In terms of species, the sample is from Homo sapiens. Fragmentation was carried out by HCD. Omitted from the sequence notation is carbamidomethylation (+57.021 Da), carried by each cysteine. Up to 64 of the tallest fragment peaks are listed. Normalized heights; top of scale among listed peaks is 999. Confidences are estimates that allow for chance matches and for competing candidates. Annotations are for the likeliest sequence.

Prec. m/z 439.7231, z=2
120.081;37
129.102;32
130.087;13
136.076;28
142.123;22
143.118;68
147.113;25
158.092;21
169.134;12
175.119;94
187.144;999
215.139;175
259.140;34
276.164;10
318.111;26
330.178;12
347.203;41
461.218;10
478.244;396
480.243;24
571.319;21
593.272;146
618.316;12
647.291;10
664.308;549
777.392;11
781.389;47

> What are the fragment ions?
175.119 is y1, 276.164 is y2, 347.203 is y3, 478.244 is y4, 593.272 is y5, 664.308 is y6, 777.392 is y7, 215.139 is b2, 158.092 is y1-NH3, 259.140 is y2-NH3, 330.178 is y3-NH3, 461.218 is y4-NH3, 187.144 is a2, 318.111 is internal ADM

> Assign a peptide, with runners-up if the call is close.
TLADMATR (confidence 0.99)

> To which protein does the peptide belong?
Isobutyryl-CoA dehydrogenase, mitochondrial (ACAD8, Q9UKU7), residues 318 to 325.

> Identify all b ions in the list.
b2.

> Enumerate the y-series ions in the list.
y1, y2, y3, y4, y5, y6 and y7.